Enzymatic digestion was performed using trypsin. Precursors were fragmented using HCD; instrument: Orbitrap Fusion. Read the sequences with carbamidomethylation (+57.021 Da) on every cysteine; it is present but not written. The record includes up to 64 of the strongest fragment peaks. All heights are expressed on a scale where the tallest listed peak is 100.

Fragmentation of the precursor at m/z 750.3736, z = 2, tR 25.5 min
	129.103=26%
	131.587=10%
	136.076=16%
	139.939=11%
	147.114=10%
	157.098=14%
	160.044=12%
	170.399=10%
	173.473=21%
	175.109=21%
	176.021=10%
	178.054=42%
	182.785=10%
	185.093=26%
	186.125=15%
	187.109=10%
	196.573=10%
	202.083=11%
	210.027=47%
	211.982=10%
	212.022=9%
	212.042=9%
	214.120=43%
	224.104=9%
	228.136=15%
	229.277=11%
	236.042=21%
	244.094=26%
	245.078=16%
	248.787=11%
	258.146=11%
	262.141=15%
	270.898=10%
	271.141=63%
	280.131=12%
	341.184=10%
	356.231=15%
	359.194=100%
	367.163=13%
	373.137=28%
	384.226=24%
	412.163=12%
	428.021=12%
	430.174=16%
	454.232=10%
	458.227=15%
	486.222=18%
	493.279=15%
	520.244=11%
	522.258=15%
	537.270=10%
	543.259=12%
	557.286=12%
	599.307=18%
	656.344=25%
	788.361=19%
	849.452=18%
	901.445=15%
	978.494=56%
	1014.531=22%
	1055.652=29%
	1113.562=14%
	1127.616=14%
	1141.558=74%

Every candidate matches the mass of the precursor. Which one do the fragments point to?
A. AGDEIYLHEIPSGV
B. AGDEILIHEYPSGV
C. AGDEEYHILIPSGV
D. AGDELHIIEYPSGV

Candidate B: AGDEILIHEYPSGV. How many b and y ions match? 9 for A, 15 for B, 7 for C and 12 for D.

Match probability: 0.99
What each peak is: 175.109 y2; 262.141 y3; 359.194 y4; 522.258 y5; 788.361 y7; 901.445 y8; 1014.531 y9; 1127.616 y10; 244.094 b3; 373.137 b4; 486.222 b5; 599.307 b6; 849.452 b8; 978.494 b9; 1141.558 b10; 157.098 y2-H2O; 341.184 y4-H2O; 458.227 a5; 1113.562 a10; 412.163 int(HEY-H2O); 430.174 int(HEY); 493.279 int(LIHE); 543.259 int(IHEY); 136.076 imm(Y)